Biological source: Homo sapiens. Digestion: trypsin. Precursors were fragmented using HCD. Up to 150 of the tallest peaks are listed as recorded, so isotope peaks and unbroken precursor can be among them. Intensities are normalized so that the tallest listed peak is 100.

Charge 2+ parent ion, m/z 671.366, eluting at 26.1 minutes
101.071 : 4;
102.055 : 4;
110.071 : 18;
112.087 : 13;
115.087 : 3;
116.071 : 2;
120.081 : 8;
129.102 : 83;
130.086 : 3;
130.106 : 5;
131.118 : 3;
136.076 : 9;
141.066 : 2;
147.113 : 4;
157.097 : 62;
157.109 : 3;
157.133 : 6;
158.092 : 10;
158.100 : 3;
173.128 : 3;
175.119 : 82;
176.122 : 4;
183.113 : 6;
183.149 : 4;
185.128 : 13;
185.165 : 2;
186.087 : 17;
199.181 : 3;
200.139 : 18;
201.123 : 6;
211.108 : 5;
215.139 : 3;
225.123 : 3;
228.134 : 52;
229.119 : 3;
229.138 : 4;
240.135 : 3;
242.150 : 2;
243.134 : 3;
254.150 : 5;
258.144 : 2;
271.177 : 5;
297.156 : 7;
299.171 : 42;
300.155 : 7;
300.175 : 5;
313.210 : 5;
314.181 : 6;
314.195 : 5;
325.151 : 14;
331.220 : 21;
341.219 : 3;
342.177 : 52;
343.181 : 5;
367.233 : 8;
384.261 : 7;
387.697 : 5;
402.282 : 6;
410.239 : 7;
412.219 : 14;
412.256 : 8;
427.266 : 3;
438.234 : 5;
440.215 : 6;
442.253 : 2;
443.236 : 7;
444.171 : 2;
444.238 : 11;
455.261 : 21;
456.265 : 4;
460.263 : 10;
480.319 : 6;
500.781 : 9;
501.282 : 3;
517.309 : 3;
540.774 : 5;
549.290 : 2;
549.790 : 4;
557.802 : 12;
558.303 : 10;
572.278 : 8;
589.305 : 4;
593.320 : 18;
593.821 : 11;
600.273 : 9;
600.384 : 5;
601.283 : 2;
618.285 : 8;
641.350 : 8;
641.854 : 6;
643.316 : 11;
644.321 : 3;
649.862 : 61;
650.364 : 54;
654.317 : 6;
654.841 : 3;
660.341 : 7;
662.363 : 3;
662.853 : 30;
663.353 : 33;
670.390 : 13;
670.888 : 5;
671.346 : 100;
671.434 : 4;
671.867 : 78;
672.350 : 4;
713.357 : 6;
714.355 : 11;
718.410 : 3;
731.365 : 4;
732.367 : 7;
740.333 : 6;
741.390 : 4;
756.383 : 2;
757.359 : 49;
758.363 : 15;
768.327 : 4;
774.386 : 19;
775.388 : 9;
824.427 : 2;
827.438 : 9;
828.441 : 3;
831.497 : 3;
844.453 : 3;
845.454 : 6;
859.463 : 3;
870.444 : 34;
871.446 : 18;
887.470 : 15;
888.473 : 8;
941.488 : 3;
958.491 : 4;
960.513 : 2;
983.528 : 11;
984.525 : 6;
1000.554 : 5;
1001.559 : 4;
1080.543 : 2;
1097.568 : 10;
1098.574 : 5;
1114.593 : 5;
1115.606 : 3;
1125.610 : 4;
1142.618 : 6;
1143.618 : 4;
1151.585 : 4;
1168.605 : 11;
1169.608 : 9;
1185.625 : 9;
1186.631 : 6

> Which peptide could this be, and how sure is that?
[Carbamyl]-LANLINAEERR [secure, 99%]

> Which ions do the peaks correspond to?
ion	m/z
y1	175.119
y2	331.220
y3	460.263
y4	589.305
y5	660.341
y6	774.386
y6^2	387.697
y7	887.470
y7^2	444.238
y8	1000.554
y8^2	500.781
y9	1114.593
y9^2	557.802
y10	1185.625
y10^2	593.320
b1	157.097
b2	228.134
b3	342.177
b4	455.261
y1-H2O	157.109
y1-NH3	158.092
y2-H2O	313.210
y2-NH3	314.195
y3-H2O	442.253
y3-NH3	443.236
y4-NH3	572.278
y5-NH3	643.316
y6-NH3	757.359
y7-NH3	870.444
y8-NH3	983.528
y9-NH3	1097.568
y9-NH3^2	549.290
y10-NH3	1168.605
b3-NH3	325.151
b4-NH3	438.234
a1	129.102
a2	200.139
a3	314.181
a4	427.266
p-H2O^2	662.363
p-NH3^2	662.853
internal AN	186.087
internal ANL	299.171
internal NLI	341.219
internal ANLI	412.256
internal NAEE	444.171
immonium E	102.055
immonium R-NH3	112.087
a1 13C	130.106
y1 13C	176.122
b2 13C	229.138
internal ANL 13C	300.175
b3 13C	343.181
b4 13C	456.265
y8^2 13C	501.282
y9^2 13C	558.303
y10^2 13C	593.821
y5-NH3 13C	644.321
p-NH3^2 13C	663.353
y6-NH3 13C	758.363
y6 13C	775.388
y7-NH3 13C	871.446
y7 13C	888.473
y8-NH3 13C	984.525
y8 13C	1001.559
y9-NH3 13C	1098.574
y9 13C	1115.606
y10-NH3 13C	1169.608
y10 13C	1186.631

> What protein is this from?
DNA mismatch repair protein Msh6 (MSH6, P52701), residues 1015 to 1025.

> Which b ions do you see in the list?
b1, b2, b3 and b4.

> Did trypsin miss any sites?
The count is 1, after R10.